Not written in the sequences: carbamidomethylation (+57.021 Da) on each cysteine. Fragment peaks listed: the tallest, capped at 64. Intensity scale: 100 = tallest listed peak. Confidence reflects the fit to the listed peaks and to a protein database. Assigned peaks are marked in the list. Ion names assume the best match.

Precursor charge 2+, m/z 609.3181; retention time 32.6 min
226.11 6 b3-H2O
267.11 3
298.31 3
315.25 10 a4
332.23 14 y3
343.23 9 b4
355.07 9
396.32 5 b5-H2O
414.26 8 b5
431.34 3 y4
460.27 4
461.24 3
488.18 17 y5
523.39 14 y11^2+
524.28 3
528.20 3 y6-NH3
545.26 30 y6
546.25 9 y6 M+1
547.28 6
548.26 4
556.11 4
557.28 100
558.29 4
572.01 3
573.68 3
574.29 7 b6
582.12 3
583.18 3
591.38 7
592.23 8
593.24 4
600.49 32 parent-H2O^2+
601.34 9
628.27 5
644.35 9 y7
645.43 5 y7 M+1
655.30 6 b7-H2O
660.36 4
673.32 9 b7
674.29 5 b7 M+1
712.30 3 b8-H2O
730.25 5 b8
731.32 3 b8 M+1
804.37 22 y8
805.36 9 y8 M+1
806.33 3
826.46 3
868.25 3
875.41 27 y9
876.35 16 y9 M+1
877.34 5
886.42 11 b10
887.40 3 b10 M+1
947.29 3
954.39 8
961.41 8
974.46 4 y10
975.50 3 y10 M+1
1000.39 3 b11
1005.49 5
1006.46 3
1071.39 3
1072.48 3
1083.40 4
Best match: ATAVACVGGVNAK
Reliability: firm
Mods: only the fixed ones | Formula: C50H88N16O17S | Calculated monoisotopic mass: 1216.6234 Da | Error: -1.4 ppm | Backbone bonds with an ion: 10 of 12 | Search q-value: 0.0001 | Protein match: Terpene utilization protein AtuA (CGI_10027754, K1QB82) | Stretches of unproven order: A1-T2, A12-K13

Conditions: Sample source (organism): Magallana gigas. The sample: material: gill mitochondria; extract: phosphoprotein-enriched mitochondrial proteins. The enzyme used for digestion was trypsin. These are CID spectra. The fragment scans are low resolution (about ±0.5 m/z).